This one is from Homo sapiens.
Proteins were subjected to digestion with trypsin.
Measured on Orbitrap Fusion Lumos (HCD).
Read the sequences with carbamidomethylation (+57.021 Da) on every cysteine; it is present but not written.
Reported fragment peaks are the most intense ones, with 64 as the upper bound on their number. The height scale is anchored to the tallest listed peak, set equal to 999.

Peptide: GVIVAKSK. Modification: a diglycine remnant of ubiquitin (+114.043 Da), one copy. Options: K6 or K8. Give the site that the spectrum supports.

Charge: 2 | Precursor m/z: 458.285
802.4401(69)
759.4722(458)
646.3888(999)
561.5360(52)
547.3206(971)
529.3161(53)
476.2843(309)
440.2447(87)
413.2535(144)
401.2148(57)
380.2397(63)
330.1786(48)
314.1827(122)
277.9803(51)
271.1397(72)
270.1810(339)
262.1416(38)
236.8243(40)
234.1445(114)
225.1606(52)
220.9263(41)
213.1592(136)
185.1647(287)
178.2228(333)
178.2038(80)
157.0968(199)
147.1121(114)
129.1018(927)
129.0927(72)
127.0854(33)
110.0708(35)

There is a fit between y1 at 147.1121 and y2 at 234.1445 and K6, and none between y1 at 147.1121 and y2 at 234.1445 and K8. Site assignment: K6 (GVIVAK(+114.04)SK).

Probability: 99%
Identified fragments: 129.1018 a2; 147.1121 y1; 157.0968 b2; 185.1647 int. VI-CO; 213.1592 int. VI; 234.1445 y2; 270.1810 b3; 314.1827 int. AK(+114.04); 330.1786 int. K(+114.04)S; 380.2397 y6++; 401.2148 int. AK(+114.04)S; 413.2535 int. VAK(+114.04); 476.2843 y3; 547.3206 y4; 646.3888 y5; 759.4722 y6